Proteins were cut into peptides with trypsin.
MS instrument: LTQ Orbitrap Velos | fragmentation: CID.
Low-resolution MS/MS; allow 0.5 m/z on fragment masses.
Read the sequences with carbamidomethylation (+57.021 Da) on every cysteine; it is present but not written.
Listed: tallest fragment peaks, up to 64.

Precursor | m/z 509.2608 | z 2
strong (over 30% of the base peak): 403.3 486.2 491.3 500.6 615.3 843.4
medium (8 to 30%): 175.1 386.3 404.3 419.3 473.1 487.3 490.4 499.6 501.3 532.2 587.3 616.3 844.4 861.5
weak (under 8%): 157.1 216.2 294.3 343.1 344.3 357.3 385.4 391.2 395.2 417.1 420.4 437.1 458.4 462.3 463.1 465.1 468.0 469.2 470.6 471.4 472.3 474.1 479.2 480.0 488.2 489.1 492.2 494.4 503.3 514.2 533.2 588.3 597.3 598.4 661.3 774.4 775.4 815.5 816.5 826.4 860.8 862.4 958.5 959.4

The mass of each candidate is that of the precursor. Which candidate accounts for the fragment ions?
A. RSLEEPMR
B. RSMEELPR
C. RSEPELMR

The peptide is RSLEEPMR (A).

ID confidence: 99%
What each peak is: 175.1 -> y1 | 403.3 -> y3 | 532.2 -> y4 | 661.3 -> y5 | 774.4 -> y6 | 861.5 -> y7 | 357.3 -> b3 | 486.2 -> b4 | 615.3 -> b5 | 843.4 -> b7 | 157.1 -> y1-H2O | 514.2 -> y4-H2O | 469.2 -> b4-NH3 | 597.3 -> b5-H2O | 598.4 -> b5-NH3 | 826.4 -> b7-NH3 | 216.2 -> a2 | 587.3 -> a5 | 500.6 -> precursor-H2O 2+ | 404.3 -> y3 M+1 | 487.3 -> b4 M+1 | 533.2 -> y4 M+1 | 616.3 -> b5 M+1 | 775.4 -> y6 M+1 | 844.4 -> b7 M+1 | 862.4 -> y7 M+1